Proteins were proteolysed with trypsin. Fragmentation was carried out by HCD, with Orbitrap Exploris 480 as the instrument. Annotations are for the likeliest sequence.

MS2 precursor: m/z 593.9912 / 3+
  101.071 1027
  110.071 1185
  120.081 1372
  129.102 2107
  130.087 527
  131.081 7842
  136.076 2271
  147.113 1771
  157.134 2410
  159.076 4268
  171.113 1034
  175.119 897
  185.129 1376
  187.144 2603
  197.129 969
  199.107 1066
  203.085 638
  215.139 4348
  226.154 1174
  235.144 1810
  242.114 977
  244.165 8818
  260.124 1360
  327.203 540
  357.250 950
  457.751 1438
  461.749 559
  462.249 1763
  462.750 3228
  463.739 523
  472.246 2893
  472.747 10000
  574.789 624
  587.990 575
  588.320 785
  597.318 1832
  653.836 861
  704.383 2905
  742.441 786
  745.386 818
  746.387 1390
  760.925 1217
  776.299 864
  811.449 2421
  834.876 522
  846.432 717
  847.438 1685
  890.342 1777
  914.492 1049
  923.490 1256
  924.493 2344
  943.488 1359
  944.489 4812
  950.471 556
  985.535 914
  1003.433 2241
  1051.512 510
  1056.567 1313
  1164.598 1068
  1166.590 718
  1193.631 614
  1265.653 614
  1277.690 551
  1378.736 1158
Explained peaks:
ion	m/z
y1+ +K	147.113
y2+ +P	244.165
y3+ +I	357.250
y7+	742.441
y9+ +DQ	985.535
y10+ +A	1056.567
y11+ +H	1193.631
y11++	597.318
y13++ +TL	704.383
y14++ +I	760.925
y15++ +T	811.449
b2+ +SA	159.076
b3+ +T	260.124
y1-H2O+	129.102
y1-NH3+	130.087
y2-H2O+	226.154
b3-H2O+	242.114
a2+	131.081
prec-H2O+++	587.990
prec-NH3+++	588.320
imm Q	101.071
imm H	110.071
Proposed peptides:
1. SATITLHADQGTQVIPK: 99%
Modified residues: none
Formula: C77H130N22O26
Calculated mass: 1778.9527 Da
Mass error: -0.5 ppm
Cleavages seen: 10 of 16
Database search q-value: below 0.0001